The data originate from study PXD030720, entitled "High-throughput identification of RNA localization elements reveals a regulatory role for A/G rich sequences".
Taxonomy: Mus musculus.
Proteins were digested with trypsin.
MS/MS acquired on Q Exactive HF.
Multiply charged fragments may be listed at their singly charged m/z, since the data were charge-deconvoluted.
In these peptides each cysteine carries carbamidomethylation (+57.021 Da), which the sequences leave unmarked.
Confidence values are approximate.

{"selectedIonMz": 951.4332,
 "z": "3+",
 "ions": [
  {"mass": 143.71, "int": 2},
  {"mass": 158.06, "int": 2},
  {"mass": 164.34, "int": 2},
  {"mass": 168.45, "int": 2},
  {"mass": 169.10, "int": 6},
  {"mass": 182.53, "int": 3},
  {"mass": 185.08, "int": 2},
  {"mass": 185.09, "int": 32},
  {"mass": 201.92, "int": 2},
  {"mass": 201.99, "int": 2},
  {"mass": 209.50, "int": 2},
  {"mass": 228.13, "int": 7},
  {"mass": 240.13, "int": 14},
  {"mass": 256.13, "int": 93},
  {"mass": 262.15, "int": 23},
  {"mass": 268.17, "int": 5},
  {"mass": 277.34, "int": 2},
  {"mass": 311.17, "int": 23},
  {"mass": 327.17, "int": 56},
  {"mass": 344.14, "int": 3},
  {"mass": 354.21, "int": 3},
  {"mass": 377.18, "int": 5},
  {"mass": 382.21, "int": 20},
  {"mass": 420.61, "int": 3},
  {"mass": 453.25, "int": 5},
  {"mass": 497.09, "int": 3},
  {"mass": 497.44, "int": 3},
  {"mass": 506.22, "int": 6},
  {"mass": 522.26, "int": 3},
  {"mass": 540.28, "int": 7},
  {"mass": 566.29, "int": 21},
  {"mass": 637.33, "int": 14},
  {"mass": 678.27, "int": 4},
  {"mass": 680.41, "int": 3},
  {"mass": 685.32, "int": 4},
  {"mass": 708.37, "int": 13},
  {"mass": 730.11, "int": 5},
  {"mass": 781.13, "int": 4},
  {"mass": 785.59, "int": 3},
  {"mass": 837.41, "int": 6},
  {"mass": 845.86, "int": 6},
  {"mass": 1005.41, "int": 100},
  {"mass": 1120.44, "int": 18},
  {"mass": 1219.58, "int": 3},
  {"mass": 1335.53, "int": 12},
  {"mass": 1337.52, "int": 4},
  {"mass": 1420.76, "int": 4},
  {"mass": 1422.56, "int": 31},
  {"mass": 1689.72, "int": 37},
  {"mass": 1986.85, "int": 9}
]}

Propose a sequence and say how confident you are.
[+42.0106]-AAAAPAAAAASPEAPAVSGSADPETGDEDSR (0.99)

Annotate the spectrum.
int AP at 169.10 | b2 at 185.09 | a3 at 228.13 | int AAP at 240.13 | b3 at 256.13 | y2 at 262.15 | int PAV at 268.17 | int AAAP at 311.17 | b4 at 327.17 | y3 at 377.18 | int PAAAA at 382.21 | int PAAAAA at 453.25 | y4 at 506.22 | b7 at 566.29 | b8 at 637.33 | y6 at 678.27 | b9 at 708.37 | y9 at 1005.41 | y10 at 1120.44 | y13 at 1335.53 | y14 at 1422.56 | y17 at 1689.72 | y20 at 1986.85

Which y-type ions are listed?
y2, y3, y4, y6, y9, y10, y13, y14, y17 and y20.

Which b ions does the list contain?
b2, b3, b4, b7, b8 and b9.

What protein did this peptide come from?
Ras GTPase-activating protein 2 (Rasa2, Q3U405), residues 2 to 32.

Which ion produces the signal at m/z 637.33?
The ion b8 accounts for m/z 637.33: the first 8 residues (AAAAPAAA), charge 1+.